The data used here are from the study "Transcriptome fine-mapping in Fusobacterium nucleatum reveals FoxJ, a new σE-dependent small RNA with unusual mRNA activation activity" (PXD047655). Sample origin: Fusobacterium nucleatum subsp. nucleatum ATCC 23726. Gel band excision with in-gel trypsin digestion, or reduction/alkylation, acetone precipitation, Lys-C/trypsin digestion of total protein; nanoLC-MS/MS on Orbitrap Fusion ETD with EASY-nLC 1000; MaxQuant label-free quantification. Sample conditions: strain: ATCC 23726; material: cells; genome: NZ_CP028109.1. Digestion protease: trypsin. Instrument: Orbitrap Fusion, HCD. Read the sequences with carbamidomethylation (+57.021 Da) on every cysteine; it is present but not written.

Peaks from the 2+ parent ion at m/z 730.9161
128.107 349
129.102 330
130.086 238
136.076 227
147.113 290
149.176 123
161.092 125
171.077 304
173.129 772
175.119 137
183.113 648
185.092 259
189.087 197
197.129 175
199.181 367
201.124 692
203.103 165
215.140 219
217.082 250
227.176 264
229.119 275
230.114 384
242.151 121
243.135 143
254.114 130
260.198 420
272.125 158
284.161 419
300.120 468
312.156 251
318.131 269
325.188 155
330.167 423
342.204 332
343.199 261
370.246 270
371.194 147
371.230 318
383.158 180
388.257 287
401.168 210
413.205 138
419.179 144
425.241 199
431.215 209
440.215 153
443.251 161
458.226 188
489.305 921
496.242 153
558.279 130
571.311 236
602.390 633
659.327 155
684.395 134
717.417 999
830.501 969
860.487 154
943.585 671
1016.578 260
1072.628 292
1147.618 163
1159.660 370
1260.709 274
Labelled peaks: 129.102: y1-18, 130.086: y1-17, 147.113: y1, 161.092: internal TS-28, 171.077: internal TS-18, 173.129: a2, 183.113: b2-18, 185.092: internal TT-18, 189.087: internal TS, 197.129: internal IT-18, 199.181: internal LL-28, 201.124: b2, 203.103: internal TT, 215.140: internal IT, 217.082: internal SE, 227.176: internal LL, 229.119: internal LD, 230.114: internal TQ, 242.151: internal QL, 243.135: internal EL, 260.198: y2, 284.161: b3-18, 300.120: internal TSE-18, 312.156: internal SEL-18, 318.131: internal TSE, 325.188: internal ITQ-18, 330.167: internal SEL, 342.204: internal LLD, 343.199: internal ITQ, 370.246: y3-18, 371.194: b4-18, 371.230: y3-17, 388.257: y3, 419.179: internal TTSE, 431.215: internal TSEL, 443.251: internal SELL, 458.226: internal DITQ, 489.305: y4, 602.390: y5, 717.417: y6, 830.501: y7, 943.585: y8, 1072.628: y9, 1159.660: y10, 1260.709: y11
First choice: VTTSELLDITQLK (confidence 99%)
Modified residues: none | Molecular formula: C64H113N15O23 | Calculated mass: 1459.8134 Da | Precursor error: +2.9 ppm | Matched intensity: 83% | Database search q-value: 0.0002 | From protein: Outer membrane protein, OMP85 family (HMPREF0397_1768, D5REY3) | Taxon: Fusobacterium nucleatum | Neutral mass: 1459.818 Da | Residues whose order the peaks leave open: V1-T2